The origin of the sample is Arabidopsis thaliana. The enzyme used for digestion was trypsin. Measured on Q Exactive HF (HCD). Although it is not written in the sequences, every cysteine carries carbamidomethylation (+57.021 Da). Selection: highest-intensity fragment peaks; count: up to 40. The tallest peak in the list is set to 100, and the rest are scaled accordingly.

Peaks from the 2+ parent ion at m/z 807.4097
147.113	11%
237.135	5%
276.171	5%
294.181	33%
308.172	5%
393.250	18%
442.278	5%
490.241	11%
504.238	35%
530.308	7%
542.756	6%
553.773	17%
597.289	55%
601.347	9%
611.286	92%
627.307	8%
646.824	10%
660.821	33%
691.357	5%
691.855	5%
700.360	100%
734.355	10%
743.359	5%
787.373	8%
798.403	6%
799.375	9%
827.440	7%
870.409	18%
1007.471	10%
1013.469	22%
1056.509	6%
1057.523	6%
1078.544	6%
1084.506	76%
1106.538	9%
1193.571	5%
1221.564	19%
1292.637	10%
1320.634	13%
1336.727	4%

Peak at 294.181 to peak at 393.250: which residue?
The gap equals 99.069 and corresponds to valine (V), which has a residue mass of 99.068.

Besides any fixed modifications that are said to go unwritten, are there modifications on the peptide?
No modifications to list.

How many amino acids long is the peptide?
The peptide is 13 residues long.

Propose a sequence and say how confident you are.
{"VDWRETPEAHVFK": "high"}

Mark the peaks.
y(1) 147.113, int. HV 237.135, y(2)-H2O 276.171, y(2) 294.181, int. AHV 308.172, y(3) 393.250, y(4) 530.308, b(9)++ 542.756, y(5) 601.347, b(10)++ 611.286, b(11)++ 660.821, y(11)-H2O++ 691.357, y(11)-H2O++ iso1 691.855, y(11)++ 700.360, b(12)++ 734.355, b(6) 787.373, p-H2O++ 798.403, y(7) 827.440, b(8) 1013.469, a(9) 1056.509, y(9) 1057.523, b(9) 1084.506, a(10) 1193.571, b(10) 1221.564, a(11) 1292.637, b(11) 1320.634

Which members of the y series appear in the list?
y1, y2, y3, y4, y5, y7, y9 and y11.

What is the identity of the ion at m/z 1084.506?
Assignment for m/z 1084.506: b(9), i.e. the first 9 residues (VDWRETPEA), charge 1+.

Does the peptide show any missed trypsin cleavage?
Total missed: 1 (after R4).